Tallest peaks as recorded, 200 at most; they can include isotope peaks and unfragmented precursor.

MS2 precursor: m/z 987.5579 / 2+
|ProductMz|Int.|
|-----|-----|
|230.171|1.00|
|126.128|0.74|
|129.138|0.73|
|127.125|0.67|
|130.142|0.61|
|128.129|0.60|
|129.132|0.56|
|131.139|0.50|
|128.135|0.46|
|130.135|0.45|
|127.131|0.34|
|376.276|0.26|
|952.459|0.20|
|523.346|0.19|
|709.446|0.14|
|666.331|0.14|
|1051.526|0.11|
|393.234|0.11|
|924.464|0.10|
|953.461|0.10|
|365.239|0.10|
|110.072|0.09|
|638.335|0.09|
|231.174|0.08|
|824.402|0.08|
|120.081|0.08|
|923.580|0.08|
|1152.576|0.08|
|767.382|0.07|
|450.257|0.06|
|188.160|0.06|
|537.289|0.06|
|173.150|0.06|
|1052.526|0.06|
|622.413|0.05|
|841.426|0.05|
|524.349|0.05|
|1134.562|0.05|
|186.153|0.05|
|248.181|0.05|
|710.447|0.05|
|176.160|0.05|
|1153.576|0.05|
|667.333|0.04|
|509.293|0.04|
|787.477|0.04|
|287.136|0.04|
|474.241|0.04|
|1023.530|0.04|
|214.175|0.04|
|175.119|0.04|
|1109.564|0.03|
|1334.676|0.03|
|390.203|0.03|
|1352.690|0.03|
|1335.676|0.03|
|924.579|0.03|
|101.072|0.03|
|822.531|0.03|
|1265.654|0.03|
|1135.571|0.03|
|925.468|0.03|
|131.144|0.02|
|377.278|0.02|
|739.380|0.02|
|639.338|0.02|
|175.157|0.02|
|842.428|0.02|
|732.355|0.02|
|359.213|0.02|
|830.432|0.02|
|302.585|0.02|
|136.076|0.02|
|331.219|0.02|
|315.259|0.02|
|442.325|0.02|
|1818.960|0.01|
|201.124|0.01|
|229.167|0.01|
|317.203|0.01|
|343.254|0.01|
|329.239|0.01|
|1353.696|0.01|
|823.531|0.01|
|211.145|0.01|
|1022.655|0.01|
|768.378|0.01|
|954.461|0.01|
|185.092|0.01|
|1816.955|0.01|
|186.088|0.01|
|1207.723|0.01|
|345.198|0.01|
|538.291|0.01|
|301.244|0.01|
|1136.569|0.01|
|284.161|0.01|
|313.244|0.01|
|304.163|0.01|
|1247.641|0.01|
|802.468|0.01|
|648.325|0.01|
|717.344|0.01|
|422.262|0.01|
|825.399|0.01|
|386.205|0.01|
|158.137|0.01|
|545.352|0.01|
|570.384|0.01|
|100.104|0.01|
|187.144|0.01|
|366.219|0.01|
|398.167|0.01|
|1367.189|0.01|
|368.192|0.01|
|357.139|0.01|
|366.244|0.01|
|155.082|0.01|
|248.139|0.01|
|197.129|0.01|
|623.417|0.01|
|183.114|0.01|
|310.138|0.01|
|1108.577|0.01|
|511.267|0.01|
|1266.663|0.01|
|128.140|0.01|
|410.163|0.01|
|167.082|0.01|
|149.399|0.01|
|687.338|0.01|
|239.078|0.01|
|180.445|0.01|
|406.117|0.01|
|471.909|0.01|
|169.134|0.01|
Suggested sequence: [+229.1629]-YGSETGQVTISVFK[+229.1629]
Certainty: 0.99
Formula: C84[13C]8H146N18[15N]2O27
Precursor mass error: +6.9 ppm
Share of listed intensity explained: 89%
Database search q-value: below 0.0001
Source protein: Myomesin-3 (Myom3, A2ABU4)
Residues: 1415-1428
Identified fragments:
101.072 → Q immonium
120.081 → F immonium
126.128 → reporter ion
127.125 → reporter ion
127.131 → reporter ion
128.129 → reporter ion
128.135 → reporter ion
128.140 → reporter ion
129.132 → reporter ion
129.138 → reporter ion
130.135 → reporter ion
130.142 → reporter ion
131.139 → reporter ion
131.144 → reporter ion
136.076 → Y immonium
183.114 → internal VT-H2O
186.088 → internal GQ
201.124 → internal VT
230.171 → intact tag
231.174 → intact tag 13C
287.136 → internal TGQ
365.239 → a1+
366.244 → a1+ 13C
376.276 → y1+
377.278 → y1+ 13C
386.205 → internal TGQV
393.234 → b1+
422.262 → a2+
450.257 → b2+
509.293 → a3+
523.346 → y2+
524.349 → y2+ 13C
537.289 → b3+
538.291 → b3+ 13C
622.413 → y3+
623.417 → y3+ 13C
638.335 → a4+
639.338 → a4+ 13C
648.325 → b4-H2O+
666.331 → b4+
667.333 → b4+ 13C
709.446 → y4+
710.447 → y4+ 13C
739.380 → a5+
767.382 → b5+
822.531 → y5+
823.531 → y5+ 13C
824.402 → b6+
825.399 → b6+ 13C
923.580 → y6+
924.464 → a7+
924.579 → y6+ 13C
925.468 → a7+ 13C
952.459 → b7+
953.461 → b7+ 13C
954.461 → b7+ 13C2
1022.655 → y7+
1023.530 → a8+
1051.526 → b8+
1052.526 → b8+ 13C
1134.562 → b9-H2O+
1135.571 → b9-H2O+ 13C
1136.569 → b9-H2O+ 13C2
1152.576 → b9+
1153.576 → b9+ 13C
1207.723 → y9+
1247.641 → b10-H2O+
1265.654 → b10+
1266.663 → b10+ 13C
1334.676 → b11-H2O+
1335.676 → b11-H2O+ 13C
1352.690 → b11+
1353.696 → b11+ 13C

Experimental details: Sample origin: Mus musculus. Recorded for this sample: material: skeletal muscle. Digest: trypsin. Instrument for these spectra: Q Exactive HF.